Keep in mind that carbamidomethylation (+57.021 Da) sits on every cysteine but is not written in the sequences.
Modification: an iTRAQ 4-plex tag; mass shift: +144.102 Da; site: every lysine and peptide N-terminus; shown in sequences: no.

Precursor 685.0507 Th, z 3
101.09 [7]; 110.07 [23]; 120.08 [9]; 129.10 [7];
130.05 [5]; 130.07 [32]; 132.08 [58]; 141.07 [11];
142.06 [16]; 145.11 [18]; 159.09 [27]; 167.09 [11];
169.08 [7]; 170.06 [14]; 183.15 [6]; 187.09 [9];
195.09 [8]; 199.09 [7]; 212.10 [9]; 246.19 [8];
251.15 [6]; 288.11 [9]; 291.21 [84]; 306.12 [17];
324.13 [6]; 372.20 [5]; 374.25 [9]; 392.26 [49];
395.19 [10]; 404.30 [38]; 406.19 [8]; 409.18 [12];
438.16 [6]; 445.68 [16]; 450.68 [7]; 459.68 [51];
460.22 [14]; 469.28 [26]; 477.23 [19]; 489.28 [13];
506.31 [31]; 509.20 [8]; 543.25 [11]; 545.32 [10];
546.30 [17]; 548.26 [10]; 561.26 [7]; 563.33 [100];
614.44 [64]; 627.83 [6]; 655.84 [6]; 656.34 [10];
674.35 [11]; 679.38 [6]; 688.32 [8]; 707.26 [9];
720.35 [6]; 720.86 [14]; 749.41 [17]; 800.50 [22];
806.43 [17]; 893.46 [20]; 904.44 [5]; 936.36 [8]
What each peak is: 291.21 y1 +K, 404.30 y2 +I, 614.44 y4 +PI, 800.50 y6 +GE, 469.28 y7^2+ +H, 460.22 b3 +EGE, 561.26 b4 +T, 674.35 b5 +I, 904.44 b7 +TE, 655.84 b11^2+, 720.35 b12^2+ +E, 543.25 b4-H2O, 656.34 b5-H2O, 306.12 internal-HGE-H2O, 324.13 internal-HGE, 110.07 imm(H), 145.11 tag ion
Suggested sequence: EGETITEVIHGEPIIK (confident, 99%)
Cleavages seen: 10 of 15
From protein: Periostin (POSTN, Q15063)
Order not fixed by the main ion series: E1-E3, T6-E7, V8-I9, P13-I14

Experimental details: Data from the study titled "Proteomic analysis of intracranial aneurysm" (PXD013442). The sample comes from Homo sapiens. Experimental condition: material: brain vessel tissue; groups in itraq mix: control and three intracranial aneurysm subgroups (pooled). Protein cleavage by trypsin. Recorded with HCD fragmentation (instrument: LTQ Orbitrap).